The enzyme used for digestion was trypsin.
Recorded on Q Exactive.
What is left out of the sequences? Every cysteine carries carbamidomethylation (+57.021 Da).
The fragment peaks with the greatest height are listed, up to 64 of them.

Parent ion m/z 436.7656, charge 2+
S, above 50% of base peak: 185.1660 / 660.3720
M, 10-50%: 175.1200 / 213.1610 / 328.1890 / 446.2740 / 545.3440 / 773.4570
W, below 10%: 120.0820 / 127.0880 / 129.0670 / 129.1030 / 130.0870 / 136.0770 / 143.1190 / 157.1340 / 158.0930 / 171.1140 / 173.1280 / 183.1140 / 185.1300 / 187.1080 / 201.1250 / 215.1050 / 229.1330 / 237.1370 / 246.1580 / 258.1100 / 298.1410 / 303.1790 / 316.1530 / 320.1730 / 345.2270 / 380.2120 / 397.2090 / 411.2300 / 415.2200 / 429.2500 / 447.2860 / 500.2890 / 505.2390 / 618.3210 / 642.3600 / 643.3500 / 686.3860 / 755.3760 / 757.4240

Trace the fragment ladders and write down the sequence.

Since the precursor at m/z 436.7656 has charge 2+, its neutral mass is 871.517 Da.

Stepping through the y ions from the C-terminus, beginning from water plus a proton (19.018):
y1 175.1200: +156.1022 = R
y2 246.1580: +71.0380 = A
y3 345.2270: +99.0690 = V
y4 446.2740: +101.0470 = T
y5 545.3440: +99.0700 = V
y6 660.3720: +115.0280 = D
y7 773.4570: +113.0850 = L/I
Difference between MH+ and the last y ion: 99.07 = V

The b series is read from the N-terminus and starts from a proton (1.007):
b2 213.1610: +212.1537 = a gap, perhaps L/I + V
b3 328.1890: +115.0280 = D

This spectrum was matched to VLDVTVAR, which has a computed mass of 871.513 Da. The masses do not tell L from I, so that choice is not read from the ladders.

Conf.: 0.99
Peaks accounted for: 143.1190: VA-CO internal | 158.0930: y1-NH3 | 171.1140: VA internal | 173.1280: VT-CO internal | 175.1200: y1 | 183.1140: VT-H2O internal | 185.1660: a2 | 187.1080: DV-CO internal | 201.1250: VT internal | 213.1610: b2 | 215.1050: DV internal | 229.1330: y2-NH3 | 246.1580: y2 | 298.1410: DVT-H2O internal | 316.1530: DVT internal | 328.1890: b3 | 345.2270: y3 | 415.2200: DVTV internal | 429.2500: y4-NH3 | 446.2740: y4 | 545.3440: y5 | 642.3600: y6-H2O | 643.3500: y6-NH3 | 660.3720: y6 | 773.4570: y7